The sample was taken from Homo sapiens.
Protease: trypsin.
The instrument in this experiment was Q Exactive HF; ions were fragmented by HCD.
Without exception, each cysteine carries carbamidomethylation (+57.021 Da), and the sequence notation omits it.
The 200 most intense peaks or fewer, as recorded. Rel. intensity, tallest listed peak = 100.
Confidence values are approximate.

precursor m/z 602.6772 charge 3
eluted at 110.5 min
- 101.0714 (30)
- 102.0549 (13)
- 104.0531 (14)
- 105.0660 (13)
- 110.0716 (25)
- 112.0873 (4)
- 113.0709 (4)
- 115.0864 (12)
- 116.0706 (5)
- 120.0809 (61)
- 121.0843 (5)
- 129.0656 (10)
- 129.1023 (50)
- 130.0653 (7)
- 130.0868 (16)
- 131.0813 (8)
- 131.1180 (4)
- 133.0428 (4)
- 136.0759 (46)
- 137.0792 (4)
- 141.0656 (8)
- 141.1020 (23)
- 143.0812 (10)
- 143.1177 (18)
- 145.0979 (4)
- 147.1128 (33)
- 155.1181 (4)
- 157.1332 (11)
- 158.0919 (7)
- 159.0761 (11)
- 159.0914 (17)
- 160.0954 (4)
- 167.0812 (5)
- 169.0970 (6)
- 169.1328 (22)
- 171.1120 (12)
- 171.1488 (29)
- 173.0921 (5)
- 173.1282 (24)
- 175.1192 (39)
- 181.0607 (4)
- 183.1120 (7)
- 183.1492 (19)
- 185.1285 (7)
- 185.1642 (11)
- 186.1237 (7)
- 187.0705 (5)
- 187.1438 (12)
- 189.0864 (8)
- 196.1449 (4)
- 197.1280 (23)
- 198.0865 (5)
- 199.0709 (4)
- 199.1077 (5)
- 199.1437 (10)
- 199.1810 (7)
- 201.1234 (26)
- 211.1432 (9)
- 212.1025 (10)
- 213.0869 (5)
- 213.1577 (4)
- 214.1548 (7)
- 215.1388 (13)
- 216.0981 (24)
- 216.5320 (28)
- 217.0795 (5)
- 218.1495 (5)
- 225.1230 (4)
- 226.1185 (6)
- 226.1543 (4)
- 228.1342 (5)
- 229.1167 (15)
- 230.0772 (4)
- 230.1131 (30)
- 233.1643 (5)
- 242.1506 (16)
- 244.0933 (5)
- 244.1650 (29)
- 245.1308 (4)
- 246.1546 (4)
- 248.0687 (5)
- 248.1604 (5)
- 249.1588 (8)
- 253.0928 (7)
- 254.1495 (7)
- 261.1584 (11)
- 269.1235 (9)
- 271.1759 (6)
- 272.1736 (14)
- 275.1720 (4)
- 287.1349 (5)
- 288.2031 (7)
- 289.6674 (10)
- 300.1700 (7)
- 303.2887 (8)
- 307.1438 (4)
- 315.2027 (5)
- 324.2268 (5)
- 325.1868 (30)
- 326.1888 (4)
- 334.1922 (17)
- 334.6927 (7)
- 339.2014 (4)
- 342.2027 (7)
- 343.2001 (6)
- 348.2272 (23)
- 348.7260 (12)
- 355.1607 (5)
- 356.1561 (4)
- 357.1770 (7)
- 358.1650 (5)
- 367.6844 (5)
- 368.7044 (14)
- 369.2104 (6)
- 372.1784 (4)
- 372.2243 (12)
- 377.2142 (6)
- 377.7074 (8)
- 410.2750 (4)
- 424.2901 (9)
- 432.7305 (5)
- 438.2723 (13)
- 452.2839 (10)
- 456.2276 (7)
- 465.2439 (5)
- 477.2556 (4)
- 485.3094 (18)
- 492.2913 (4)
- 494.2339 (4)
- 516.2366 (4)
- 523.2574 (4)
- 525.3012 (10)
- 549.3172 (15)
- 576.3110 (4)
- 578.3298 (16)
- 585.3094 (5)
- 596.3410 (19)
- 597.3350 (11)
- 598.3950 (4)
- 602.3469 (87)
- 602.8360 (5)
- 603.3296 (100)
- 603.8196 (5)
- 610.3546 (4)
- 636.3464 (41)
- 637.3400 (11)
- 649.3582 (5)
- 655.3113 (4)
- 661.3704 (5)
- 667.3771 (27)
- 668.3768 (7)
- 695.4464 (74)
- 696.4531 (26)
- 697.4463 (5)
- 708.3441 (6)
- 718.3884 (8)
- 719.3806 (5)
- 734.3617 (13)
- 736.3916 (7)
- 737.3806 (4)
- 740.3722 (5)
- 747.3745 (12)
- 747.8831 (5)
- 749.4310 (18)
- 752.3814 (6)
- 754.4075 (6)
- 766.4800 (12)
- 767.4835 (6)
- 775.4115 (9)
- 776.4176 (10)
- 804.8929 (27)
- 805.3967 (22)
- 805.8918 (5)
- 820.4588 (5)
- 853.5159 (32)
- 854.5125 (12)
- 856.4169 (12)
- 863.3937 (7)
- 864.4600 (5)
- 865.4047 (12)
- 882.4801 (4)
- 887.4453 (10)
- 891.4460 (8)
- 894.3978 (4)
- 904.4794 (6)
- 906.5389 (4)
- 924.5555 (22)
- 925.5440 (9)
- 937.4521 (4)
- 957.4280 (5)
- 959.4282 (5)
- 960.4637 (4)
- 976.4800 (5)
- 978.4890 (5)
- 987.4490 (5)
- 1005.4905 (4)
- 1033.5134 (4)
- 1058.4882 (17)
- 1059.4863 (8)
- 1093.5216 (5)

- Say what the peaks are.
  101.0714 -> immonium Q, 129.1023 -> y1-H2O, 130.0868 -> y1-NH3, 147.1128 -> y1, 169.1328 -> a2, 197.1280 -> b2, 212.1025 -> int SAA-H2O, 226.1185 -> int GAP, 226.1543 -> y2-H2O, 230.1131 -> int SAA, 242.1506 -> int LGA, 244.1650 -> y2, 269.1235 -> int ASQ-H2O, 287.1349 -> int ASQ, 315.2027 -> y3, 324.2268 -> int PIL, 325.1868 -> b3, 326.1888 -> b3 13C, 339.2014 -> int LGAP, 343.2001 -> int ISAA, 348.2272 -> y7^2+, 348.7260 -> y7^2+ 13C, 369.2104 -> int SAPI, 372.2243 -> y4, 410.2750 -> a4, 438.2723 -> b4, 452.2839 -> int PILGA, 485.3094 -> y5, 525.3012 -> b5, 578.3298 -> b6-H2O, 596.3410 -> b6, 597.3350 -> y13-NH3^2+, 598.3950 -> y6, 649.3582 -> b7-H2O, 667.3771 -> b7, 668.3768 -> b7 13C, 695.4464 -> y7, 696.4531 -> y7 13C, 736.3916 -> b8-H2O, 737.3806 -> b8-NH3, 754.4075 -> b8, 766.4800 -> y8, 767.4835 -> y8 13C, 853.5159 -> y9, 854.5125 -> y9 13C, 864.4600 -> b9-H2O, 882.4801 -> b9, 906.5389 -> y10-H2O, 924.5555 -> y10

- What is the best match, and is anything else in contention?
  1) PVQISAASQASAPILGAPK (confidence 0.99)

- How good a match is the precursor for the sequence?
  Calculated m/z 602.6755 implies an error of +2.8 ppm.

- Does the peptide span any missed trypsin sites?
  No site was missed.

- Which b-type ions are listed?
  b2, b3, b4, b5, b6, b7, b8 and b9.

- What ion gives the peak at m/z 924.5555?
  That peak, m/z 924.5555, is y10: the last 10 residues (ASAPILGAPK), charge 1+.